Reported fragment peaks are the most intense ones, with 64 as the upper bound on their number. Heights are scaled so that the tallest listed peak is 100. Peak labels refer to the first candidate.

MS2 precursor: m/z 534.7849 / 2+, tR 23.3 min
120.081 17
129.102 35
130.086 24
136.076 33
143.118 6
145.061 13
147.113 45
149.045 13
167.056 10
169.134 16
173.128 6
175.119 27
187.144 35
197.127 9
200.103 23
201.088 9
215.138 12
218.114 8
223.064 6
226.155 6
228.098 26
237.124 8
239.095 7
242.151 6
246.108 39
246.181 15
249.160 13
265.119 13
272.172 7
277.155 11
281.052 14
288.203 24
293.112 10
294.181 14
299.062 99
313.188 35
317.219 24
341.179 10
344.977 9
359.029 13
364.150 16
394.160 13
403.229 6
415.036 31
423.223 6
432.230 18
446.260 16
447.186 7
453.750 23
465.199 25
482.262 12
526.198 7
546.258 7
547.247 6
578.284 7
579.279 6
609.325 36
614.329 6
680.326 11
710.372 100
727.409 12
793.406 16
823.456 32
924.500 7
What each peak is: 710.372 (y6), 147.113 (y1), 246.108 (b3), 609.325 (y5), 129.102 (y1-H2O), 823.456 (y7), 228.098 (b3-H2O), 130.086 (y1-NH3), 453.750 (y8-H2O²⁺), 120.081 (F immonium), 364.150 (TDF internal), 294.181 (y2), 145.061 (b2), 482.262 (y9-H2O²⁺), 277.155 (y2-NH3), 341.179 (b4-H2O), 218.114 (a3), 924.500 (y8), 403.229 (y7-H2O²⁺)
Top candidate: SGTLTVTDFK
Confidence in the match: confident, 99%
Competing matches: -
Mods: none
Molecular formula: C47H77N11O17
Calculated monoisotopic mass: 1067.5499 Da
Explained intensity: 40%
Organism: Homo sapiens
Order not shown by the fragments: S1-G2, V6-D8

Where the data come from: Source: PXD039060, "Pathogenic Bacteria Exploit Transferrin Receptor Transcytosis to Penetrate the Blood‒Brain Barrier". Sample source (organism): Homo sapiens. The sample: strain: HBMEC (human brain microvascular endothelial cells). Digestion protease: trypsin. Instrument = Q Exactive HF; fragmentation = HCD.